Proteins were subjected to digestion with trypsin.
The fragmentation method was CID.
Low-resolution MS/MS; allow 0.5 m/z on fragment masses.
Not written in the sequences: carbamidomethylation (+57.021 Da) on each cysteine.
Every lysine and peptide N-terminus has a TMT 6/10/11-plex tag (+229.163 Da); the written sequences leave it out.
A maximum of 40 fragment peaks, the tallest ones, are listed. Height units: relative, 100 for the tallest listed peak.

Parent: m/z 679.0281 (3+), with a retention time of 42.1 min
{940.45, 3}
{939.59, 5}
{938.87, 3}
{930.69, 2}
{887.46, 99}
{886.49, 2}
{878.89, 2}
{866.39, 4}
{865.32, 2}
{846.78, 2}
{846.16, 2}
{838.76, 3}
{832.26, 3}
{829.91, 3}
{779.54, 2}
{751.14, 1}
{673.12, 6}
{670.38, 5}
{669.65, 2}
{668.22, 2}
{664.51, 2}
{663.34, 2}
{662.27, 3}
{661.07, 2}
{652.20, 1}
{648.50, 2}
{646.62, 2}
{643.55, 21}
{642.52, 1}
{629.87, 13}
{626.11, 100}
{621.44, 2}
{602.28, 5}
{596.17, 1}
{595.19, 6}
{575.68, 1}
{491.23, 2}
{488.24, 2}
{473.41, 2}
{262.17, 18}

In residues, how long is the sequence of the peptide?
Number of residues: 14.

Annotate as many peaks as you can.
887.46 b12^2; 643.55 b7^2; 262.17 y2; 673.12 parent-18^3; 602.28 y9^2; 662.27 y6; 832.26 b5; 488.24 b2; 779.54 b10^2; 663.34 y6+i

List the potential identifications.
EEQSEKPSLATDSR
Match confidence: very strong, 99%

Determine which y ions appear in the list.
y2, y6 and y9.

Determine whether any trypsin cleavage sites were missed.
No missed sites.